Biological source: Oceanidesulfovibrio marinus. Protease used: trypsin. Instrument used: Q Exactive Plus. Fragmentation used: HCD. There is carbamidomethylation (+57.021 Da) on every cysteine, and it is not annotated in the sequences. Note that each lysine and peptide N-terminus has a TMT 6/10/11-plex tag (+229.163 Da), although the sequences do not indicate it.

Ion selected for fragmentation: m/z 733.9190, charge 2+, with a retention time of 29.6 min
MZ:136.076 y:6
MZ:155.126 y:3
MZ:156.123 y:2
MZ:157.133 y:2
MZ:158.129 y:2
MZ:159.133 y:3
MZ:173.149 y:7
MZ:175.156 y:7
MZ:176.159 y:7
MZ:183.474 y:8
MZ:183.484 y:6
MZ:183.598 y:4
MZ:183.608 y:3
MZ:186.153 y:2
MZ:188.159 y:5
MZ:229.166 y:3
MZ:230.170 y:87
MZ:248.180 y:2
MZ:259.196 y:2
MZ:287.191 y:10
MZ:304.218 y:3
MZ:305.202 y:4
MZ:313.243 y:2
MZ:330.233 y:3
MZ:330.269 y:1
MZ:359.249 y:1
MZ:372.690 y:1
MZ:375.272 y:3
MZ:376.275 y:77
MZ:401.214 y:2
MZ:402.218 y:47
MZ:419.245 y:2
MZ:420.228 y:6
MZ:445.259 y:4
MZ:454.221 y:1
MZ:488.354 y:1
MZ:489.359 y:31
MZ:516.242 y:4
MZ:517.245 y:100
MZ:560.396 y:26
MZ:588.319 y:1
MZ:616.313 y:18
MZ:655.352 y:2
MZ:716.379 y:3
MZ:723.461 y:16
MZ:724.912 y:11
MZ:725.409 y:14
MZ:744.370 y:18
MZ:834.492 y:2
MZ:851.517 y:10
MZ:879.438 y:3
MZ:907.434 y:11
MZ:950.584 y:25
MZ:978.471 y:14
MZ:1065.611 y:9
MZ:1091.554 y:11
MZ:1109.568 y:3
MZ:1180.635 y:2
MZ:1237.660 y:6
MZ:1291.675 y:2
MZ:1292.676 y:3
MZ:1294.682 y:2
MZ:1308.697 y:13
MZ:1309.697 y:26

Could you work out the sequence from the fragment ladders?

The 2+ precursor at m/z 733.9190 corresponds to a neutral mass of 1465.823 Da.

Take water plus a proton (19.018) as the start and read the y series from the C-terminus:
y1 376.275: +357.257 = K(+229.16)
y2 489.359: +113.084 = L/I
y3 560.396: +71.037 = A
y4 723.461: +163.065 = Y
y5 851.517: +128.056 = Q
y6 950.584: +99.067 = V
y7 1065.611: +115.027 = D
y8 1180.635: +115.024 = D
How far from the last y ion to MH+? 286.20 = G with the terminal +229.16

b ladder, starting at 1.007 for a proton, read from the N-terminus:
b1 287.191: +286.184 = G with the terminal +229.16
b2 402.218: +115.027 = D
b3 517.245: +115.027 = D
b4 616.313: +99.068 = V
b5 744.370: +128.057 = Q
b6 907.434: +163.064 = Y
b7 978.471: +71.037 = A
b8 1091.554: +113.083 = L/I
MH+ less water exceeds the last b ion by 357.27, corresponding to K(+229.16)

The spectrum matches GDDVQYALK, whose calculated mass is 1465.818 Da. The ladders do not distinguish L from I.

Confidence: very high
Explained peaks: 517.245: b3, 230.170: tag ion, 376.275: y1, 402.218: b2, 489.359: y2, 560.396: y3, 950.584: y6, 744.370: b5, 616.313: b4, 723.461: y4, 725.409: precursor-NH3²⁺, 978.471: b7, 724.912: precursor-H2O²⁺, 907.434: b6, 1091.554: b8, 287.191: b1, 851.517: y5, 1065.611: y7, 136.076: imm. Y, 716.379: a5, 879.438: a6, 259.196: a1, 834.492: y5-NH3, 1180.635: y8, 359.249: y1-NH3, 588.319: a4